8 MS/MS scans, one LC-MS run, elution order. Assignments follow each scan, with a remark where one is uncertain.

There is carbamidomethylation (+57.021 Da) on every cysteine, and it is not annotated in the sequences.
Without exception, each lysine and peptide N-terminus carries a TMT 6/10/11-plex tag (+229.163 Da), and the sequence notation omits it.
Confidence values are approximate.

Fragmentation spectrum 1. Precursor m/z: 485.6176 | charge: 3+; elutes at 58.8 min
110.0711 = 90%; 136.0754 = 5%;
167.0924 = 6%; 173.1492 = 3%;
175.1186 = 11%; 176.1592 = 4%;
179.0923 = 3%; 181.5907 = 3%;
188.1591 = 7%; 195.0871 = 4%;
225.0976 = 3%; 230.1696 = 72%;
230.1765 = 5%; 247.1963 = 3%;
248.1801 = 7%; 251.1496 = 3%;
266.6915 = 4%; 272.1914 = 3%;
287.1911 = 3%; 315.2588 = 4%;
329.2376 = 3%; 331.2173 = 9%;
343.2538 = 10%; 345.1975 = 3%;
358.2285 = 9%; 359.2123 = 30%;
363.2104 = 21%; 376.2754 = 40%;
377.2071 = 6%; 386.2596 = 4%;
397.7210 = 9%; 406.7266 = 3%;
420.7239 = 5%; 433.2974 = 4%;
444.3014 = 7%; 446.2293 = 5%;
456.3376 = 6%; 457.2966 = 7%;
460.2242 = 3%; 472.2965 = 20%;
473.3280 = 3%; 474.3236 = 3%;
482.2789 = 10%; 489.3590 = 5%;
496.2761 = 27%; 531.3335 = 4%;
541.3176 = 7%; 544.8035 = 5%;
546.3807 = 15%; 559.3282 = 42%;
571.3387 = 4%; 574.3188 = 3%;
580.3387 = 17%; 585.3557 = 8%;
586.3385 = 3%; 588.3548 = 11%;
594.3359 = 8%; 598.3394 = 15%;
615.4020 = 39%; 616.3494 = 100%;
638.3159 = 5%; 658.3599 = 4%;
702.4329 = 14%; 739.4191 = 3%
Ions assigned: 110.0711 immonium H; 167.0924 int. GH-CO; 195.0871 int. GH; 225.0976 int. HS; 230.1696 tag ion; 331.2173 a1; 359.2123 b1; 376.2754 y1; 377.2071 b5 2+; 420.7239 b6 2+; 444.3014 a2; 446.2293 b7-H2O 2+; 472.2965 b2; 489.3590 y2; 531.3335 a3; 541.3176 b3-H2O; 546.3807 y3; 559.3282 b3; 588.3548 a4; 598.3394 b4-H2O; 615.4020 y4; 616.3494 b4; 702.4329 y5
Putative peptide: EISGHSS(-h2o)GIK
Certainty: 90%
Alternatives: none
Elemental formula: C58[13C]8H109N15[15N]2O19
Error: +1.0 ppm
Bonds covered: 9 of 9
Order not fixed by the main ion series: none

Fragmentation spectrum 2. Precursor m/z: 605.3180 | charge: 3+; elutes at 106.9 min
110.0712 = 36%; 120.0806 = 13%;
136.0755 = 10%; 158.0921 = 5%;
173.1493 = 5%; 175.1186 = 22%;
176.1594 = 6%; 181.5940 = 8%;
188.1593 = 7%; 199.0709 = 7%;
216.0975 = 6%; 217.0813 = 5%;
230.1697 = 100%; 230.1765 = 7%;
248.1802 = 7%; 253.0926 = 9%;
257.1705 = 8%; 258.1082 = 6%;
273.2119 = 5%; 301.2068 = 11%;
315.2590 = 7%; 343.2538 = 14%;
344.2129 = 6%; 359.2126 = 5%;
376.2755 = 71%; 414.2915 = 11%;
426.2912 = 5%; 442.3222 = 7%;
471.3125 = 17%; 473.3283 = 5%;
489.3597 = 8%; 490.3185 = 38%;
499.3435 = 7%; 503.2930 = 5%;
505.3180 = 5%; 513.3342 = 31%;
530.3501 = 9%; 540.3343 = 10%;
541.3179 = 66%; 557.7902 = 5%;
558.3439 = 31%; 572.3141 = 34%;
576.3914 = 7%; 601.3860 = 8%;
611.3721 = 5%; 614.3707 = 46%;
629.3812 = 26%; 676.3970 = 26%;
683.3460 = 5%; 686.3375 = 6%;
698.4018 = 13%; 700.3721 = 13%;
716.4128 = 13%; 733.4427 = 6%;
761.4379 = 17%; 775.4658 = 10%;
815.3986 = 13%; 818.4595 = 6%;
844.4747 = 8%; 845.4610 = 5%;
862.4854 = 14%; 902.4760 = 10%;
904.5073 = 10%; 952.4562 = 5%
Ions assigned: 110.0712 immonium H; 120.0806 immonium F; 158.0921 y1-NH3; 175.1186 y1; 230.1697 tag ion; 315.2590 a1; 343.2538 b1; 442.3222 b2; 499.3435 b3; 503.2930 y4; 557.7902 b8 2+; 572.3141 y5; 614.3707 b4; 683.3460 y6-NH3; 700.3721 y6; 733.4427 a5; 761.4379 b5; 815.3986 y7; 844.4747 b6-H2O; 862.4854 b6; 952.4562 y8
Putative peptide: LVGDFTHDQS(-h2o)ISQR
Certainty: 85%
Alternatives: LVGDFTHDQSIS(-h2o)QR (5%)
Localization is not certain.
Elemental formula: C76[13C]4H125N22[15N]O25
Error: +0.0 ppm
Bonds covered: 11 of 13
Order not fixed by the main ion series: I11-Q13

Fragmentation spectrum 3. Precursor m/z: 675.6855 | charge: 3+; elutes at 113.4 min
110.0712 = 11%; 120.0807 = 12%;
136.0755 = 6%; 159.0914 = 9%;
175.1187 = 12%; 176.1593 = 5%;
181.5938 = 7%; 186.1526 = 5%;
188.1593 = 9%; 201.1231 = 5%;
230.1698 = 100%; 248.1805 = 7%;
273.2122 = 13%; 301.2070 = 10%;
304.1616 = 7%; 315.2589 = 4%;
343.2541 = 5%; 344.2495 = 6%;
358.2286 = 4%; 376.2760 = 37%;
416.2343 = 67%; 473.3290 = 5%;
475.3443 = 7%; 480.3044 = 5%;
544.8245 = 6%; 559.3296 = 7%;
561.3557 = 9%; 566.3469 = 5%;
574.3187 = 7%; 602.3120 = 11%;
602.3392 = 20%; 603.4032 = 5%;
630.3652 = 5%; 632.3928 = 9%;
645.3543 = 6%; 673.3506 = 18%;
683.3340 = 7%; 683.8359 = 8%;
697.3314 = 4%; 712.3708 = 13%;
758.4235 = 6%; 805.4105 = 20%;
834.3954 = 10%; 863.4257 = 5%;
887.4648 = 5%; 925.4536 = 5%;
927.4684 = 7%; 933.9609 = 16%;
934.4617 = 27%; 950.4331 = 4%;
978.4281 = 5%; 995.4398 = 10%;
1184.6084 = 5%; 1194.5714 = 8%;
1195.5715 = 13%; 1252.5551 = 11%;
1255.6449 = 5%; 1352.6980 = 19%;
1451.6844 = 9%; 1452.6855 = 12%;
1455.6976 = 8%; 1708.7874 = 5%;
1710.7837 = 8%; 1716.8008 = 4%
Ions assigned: 159.0914 immonium W; 230.1698 tag ion; 273.2122 a1; 301.2070 b1; 376.2760 y1; 416.2343 b2; 561.3557 y3; 574.3187 a3; 602.3120 b3; 632.3928 y4; 645.3543 a4; 673.3506 b4; 712.3708 y13 2+; 805.4105 y14 2+; 927.4684 y7; 1184.6084 y10; 1255.6449 y11; 1352.6980 y12
Putative peptide: ADWAPAGSLSGEAGQK with a sodium ion in place of a proton (+21.982 Da) (unlocalised)
Certainty: 90%
Alternatives: none

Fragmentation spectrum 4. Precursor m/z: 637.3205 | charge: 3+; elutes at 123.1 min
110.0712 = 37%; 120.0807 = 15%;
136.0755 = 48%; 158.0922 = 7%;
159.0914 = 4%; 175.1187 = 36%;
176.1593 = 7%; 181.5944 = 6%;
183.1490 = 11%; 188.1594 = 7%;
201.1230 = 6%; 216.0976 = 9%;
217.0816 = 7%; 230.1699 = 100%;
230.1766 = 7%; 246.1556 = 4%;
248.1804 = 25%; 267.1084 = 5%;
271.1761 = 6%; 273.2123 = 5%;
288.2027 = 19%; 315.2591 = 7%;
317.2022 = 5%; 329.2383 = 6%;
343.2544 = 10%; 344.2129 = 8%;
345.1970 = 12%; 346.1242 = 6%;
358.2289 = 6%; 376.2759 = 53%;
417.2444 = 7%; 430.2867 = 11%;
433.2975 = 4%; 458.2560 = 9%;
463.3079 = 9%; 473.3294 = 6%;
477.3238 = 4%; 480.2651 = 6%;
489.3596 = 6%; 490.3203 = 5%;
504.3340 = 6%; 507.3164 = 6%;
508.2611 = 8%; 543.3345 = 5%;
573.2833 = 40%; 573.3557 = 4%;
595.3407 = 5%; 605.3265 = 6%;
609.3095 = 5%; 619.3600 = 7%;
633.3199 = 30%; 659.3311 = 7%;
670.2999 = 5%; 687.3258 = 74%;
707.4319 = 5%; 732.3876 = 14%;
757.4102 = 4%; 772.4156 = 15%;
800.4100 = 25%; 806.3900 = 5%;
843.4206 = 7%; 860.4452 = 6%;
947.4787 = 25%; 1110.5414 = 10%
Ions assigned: 136.0755 immonium Y; 158.0922 y1-NH3; 175.1187 y1; 216.0976 int. SQ; 217.0816 int. SE; 230.1699 tag ion; 271.1761 y2-NH3; 288.2027 y2; 344.2129 b1; 346.1242 int. SEE; 417.2444 y3; 458.2560 b2; 573.2833 b3; 633.3199 y5; 659.3311 a4; 670.2999 b4-NH3; 687.3258 b4; 732.3876 y6; 772.4156 a5; 800.4100 b5; 843.4206 y7-NH3; 860.4452 y7; 947.4787 y8; 1110.5414 y9
Putative peptide: NNDNIYSQVSEELR
Certainty: 99%
Alternatives: none
Elemental formula: C77[13C]4H129N22[15N]O30
Error: +0.9 ppm
Bonds covered: 12 of 13
Order not fixed by the main ion series: S10-E11

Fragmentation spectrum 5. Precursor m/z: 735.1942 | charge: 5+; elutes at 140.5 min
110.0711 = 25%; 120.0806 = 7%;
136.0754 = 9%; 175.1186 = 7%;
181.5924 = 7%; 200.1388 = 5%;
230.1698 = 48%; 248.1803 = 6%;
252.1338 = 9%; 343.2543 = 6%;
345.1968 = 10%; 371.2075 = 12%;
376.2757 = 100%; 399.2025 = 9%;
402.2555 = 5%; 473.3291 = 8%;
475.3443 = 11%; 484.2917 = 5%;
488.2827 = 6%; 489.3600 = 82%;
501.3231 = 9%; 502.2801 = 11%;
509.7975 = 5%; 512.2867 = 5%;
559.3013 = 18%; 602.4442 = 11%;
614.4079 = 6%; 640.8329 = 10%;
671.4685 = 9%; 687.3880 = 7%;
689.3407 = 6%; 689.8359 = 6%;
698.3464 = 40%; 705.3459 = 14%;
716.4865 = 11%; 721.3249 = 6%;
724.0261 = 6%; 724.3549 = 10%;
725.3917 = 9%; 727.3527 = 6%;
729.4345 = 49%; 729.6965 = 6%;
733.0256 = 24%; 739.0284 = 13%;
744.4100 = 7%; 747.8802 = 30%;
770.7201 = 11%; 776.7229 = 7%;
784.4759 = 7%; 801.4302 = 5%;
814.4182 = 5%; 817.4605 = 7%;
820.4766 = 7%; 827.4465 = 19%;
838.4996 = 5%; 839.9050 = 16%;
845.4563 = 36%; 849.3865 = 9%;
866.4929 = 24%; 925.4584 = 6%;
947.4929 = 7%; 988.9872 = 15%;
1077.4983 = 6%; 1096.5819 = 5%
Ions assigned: 110.0711 immonium H; 136.0754 immonium Y; 230.1698 tag ion; 376.2757 y1; 402.2555 b2; 473.3291 a3; 489.3600 y2; 501.3231 b3; 502.2801 b7 2+; 559.3013 b8 2+; 602.4442 y3; 614.4079 b4; 640.8329 b9 2+; 689.3407 b10-H2O 2+; 689.8359 b10-NH3 2+; 698.3464 b10 2+; 705.3459 b17 3+; 716.4865 y4; 729.4345 b5; 739.0284 b18 3+; 747.8802 b11 2+; 776.7229 b19 3+; 814.4182 b20 3+; 838.4996 a6; 839.9050 b13 2+; 866.4929 b6; 988.9872 b16 2+
Putative peptide: TAVIDHHNYDVS(-h2o)DLGQHTLIVADTENLLK
Certainty: 60%
Alternatives: TAVIDHHNYDVSD(-h2o)LGQHTLIVADTENLLK (30%)
Localization is not certain.

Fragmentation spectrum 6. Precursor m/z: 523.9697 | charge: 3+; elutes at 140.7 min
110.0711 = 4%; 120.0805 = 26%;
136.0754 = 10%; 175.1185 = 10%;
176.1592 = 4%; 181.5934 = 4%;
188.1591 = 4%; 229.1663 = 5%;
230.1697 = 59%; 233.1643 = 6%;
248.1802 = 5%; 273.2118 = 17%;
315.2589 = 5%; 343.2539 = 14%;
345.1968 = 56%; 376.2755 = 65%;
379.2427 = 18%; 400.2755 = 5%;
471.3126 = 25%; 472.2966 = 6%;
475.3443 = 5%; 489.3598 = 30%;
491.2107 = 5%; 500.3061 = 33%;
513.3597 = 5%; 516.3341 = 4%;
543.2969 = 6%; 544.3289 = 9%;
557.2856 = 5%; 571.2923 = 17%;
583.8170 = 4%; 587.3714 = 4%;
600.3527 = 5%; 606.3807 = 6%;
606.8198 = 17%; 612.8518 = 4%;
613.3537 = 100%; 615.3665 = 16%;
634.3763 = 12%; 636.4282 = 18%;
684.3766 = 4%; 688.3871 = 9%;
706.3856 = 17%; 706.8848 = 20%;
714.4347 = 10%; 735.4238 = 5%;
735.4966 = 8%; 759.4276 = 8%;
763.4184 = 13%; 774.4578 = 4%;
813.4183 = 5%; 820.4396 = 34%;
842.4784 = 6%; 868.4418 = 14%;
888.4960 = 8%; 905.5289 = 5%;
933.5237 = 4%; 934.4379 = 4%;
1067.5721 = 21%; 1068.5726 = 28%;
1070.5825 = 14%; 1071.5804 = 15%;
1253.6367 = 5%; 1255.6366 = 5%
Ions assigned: 120.0805 immonium F; 230.1697 tag ion; 345.1968 b1; 376.2755 y1; 475.3443 y2; 491.2107 int. PEIE(na); 500.3061 y6 2+; 543.2969 a3; 571.2923 b3; 613.3537 y8 2+; 684.3766 b4; 735.4966 y4
Putative peptide: DPEIELFVK with a sodium ion in place of a proton (+21.982 Da); the site is not settled
Certainty: 90%
Alternatives: none

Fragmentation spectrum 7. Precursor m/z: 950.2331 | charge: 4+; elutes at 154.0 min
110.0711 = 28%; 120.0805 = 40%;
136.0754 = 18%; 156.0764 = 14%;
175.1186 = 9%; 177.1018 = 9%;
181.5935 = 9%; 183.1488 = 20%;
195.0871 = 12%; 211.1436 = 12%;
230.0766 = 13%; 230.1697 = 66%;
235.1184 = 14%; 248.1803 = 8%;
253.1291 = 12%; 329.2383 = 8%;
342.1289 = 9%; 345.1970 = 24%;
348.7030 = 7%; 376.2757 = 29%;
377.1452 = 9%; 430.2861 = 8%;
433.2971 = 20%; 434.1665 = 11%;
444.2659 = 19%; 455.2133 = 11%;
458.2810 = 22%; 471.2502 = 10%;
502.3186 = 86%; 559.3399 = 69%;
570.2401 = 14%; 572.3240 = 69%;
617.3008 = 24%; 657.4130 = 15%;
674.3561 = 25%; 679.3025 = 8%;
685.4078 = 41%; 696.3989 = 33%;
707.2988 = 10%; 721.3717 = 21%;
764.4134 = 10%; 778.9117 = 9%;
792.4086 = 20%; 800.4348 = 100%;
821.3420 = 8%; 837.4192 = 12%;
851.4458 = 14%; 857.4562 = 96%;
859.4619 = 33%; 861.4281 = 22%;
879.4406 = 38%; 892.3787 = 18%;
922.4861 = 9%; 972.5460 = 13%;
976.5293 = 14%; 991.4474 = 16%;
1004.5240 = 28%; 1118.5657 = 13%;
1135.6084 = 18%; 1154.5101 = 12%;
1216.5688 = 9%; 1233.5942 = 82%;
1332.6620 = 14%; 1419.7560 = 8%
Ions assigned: 110.0711 immonium H; 120.0805 immonium F; 136.0754 immonium Y; 183.1488 int. PL-CO; 195.0871 int. HG; 211.1436 int. PL; 230.0766 int. ND; 230.1697 tag ion; 345.1970 b1; 348.7030 y5 2+; 376.2757 y1; 377.1452 int. FND; 430.2861 a2; 433.2971 y2; 434.1665 int. DGFN; 455.2133 int. PLED; 458.2810 b2; 502.3186 y3; 559.3399 y4; 570.2401 int. PLEDD; 572.3240 b3; 657.4130 a4; 685.4078 b4; 696.3989 y5; 707.2988 int. PLEDDH; 778.9117 y13 2+; 800.4348 b5; 857.4562 b6; 859.4619 y6; 972.5460 y7; 976.5293 a7; 1004.5240 b7; 1118.5657 b8; 1135.6084 y8; 1216.5688 b9-NH3; 1233.5942 b9; 1332.6620 b10; 1419.7560 y12
Putative peptide: DLNLDGFNDVVIGAPLEDDHGGAVYIYHGS(-h2o)GK
Certainty: 90%
Alternatives: none
Elemental formula: C165[13C]8H259N41[15N]2O53
Error: -1.8 ppm
Bonds covered: 20 of 31
Order not fixed by the main ion series: V11-D19, G21-V24

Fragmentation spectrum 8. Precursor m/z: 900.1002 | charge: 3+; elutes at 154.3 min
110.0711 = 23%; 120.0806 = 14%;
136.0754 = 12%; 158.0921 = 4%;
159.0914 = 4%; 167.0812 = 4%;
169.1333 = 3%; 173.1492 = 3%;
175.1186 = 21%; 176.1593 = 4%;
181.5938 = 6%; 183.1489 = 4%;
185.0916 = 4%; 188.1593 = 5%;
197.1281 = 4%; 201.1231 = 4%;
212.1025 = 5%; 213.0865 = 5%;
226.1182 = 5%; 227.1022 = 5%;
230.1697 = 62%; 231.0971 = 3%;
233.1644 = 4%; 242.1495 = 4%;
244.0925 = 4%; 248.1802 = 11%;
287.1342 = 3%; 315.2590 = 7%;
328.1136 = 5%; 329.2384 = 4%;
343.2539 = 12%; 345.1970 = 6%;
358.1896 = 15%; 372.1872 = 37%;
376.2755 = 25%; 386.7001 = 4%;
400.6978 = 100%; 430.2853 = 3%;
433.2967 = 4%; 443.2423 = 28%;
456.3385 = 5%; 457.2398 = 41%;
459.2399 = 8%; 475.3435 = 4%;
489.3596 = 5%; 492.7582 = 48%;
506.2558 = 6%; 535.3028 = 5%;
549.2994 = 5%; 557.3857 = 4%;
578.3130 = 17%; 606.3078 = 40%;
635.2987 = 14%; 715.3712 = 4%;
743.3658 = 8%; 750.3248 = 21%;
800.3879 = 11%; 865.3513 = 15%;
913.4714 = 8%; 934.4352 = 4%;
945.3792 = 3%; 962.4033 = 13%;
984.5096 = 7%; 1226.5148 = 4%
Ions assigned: 110.0711 immonium H; 120.0806 immonium F; 136.0754 immonium Y; 158.0921 y1-NH3; 175.1186 y1; 185.0916 int. PN(deam)-CO; 213.0865 int. PN(deam); 230.1697 tag ion; 231.0971 int. ET; 242.1495 int. GLA; 287.1342 y2-NH3; 328.1136 int. PN(deam)D; 345.1970 b1; 372.1872 b4 2+; 400.6978 b5 2+; 457.2398 b6 2+; 459.2399 b2; 492.7582 b7 2+; 506.2558 y4; 549.2994 b8 2+; 578.3130 a3; 606.3078 b3; 635.2987 y5; 715.3712 a4; 743.3658 b4; 750.3248 y6; 800.3879 b5; 865.3513 y7; 913.4714 b6; 945.3792 y8-NH3; 962.4033 y8; 984.5096 b7; 1226.5148 y10
Putative peptide: DNFHGLAIFLDTYPN(deam)DETTER
Certainty: 99%
Alternatives: none
Elemental formula: C117[13C]4H177N28[15N]O41
Error: +1.0 ppm
Bonds covered: 15 of 20
Order not fixed by the main ion series: F9-D11, T12-Y13, T18-E20

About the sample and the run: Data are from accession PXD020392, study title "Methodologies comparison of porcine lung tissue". Species sampled: Sus scrofa domesticus. The study compares lung proteomes of control pigs and pigs that breathed hydrogen sulfide, using this as a test case for MS2, SPS-MS3 and real-time-search MS3 acquisition of TMT-labelled peptides. All conditions are pooled in one TMT 11-plex, so each run holds a mix of control and H2S samples and differs only in acquisition method. Lung proteins extracted by boiling in SDS/NP-40 lysis buffer, BCA and in-gel quantitation, TMT 11-plex labelling, peptide fractionation, Orbitrap LC-MS with MS2, SPS-MS3 or RTS-MS3 acquisition. Experimental condition: material: lung tissue; tmt mix: control and hydrogen sulfide inhalation lung samples; fraction: fraction 4. Protease used: trypsin. Spectra were acquired by HCD fragmentation; the instrument was Orbitrap Fusion Lumos.